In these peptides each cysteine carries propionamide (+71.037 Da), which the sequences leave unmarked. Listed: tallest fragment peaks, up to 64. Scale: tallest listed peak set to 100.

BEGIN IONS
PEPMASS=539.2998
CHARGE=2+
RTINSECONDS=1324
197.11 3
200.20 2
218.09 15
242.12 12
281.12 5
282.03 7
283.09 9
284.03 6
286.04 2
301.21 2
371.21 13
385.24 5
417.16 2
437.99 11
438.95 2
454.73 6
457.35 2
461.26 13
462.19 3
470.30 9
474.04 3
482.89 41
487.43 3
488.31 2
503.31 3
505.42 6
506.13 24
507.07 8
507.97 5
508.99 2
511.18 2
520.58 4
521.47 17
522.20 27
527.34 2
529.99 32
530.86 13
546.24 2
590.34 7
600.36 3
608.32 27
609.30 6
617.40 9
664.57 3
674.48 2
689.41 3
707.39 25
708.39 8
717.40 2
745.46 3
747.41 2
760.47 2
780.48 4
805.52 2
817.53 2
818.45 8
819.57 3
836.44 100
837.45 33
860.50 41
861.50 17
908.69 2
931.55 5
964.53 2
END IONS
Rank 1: IKEVFGADAK - confident
Calculated monoisotopic mass: 1076.5866 Da | Mass error: -1.4 ppm | Backbone bonds with an ion: 9 of 9 | Precursor neutral mass: 1076.585 Da
Fragment annotation:
| m/z | ion |
|---|---|
| 218.09 | y2 |
| 461.26 | y5 |
| 608.32 | y6 |
| 707.39 | y7 |
| 836.44 | y8 |
| 964.53 | y9 |
| 482.89 | y9(2+) |
| 242.12 | b2 |
| 371.21 | b3 |
| 470.30 | b4 |
| 617.40 | b5 |
| 674.48 | b6 |
| 745.46 | b7 |
| 860.50 | b8 |
| 931.55 | b9 |
| 200.20 | y2-H2O |
| 590.34 | y6-H2O |
| 689.41 | y7-H2O |
| 818.45 | y8-H2O |
| 600.36 | b5-NH3 |
| 717.40 | a7 |
| 529.99 | parent-H2O(2+) |
| 462.19 | y5+i |
| 609.30 | y6+i |
| 708.39 | y7+i |
| 819.57 | y8-H2O+i |
| 837.45 | y8+i |
| 861.50 | b8+i |

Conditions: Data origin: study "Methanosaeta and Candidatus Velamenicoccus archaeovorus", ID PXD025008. Conditions of this sample: run type: fraction series; organism: Methanosaeta and Candidatus Velamenicoccus archaeovorus (enrichment culture); material: cells; medium: methanogenic medium with limonene as carbon source; extract: 10 000 S pellet (10kS cells); fraction: gel slice 02. Protein cleavage by trypsin. Instrument: LTQ Orbitrap Velos (fragmentation by CID). The fragment scans are low resolution (about ±0.5 m/z).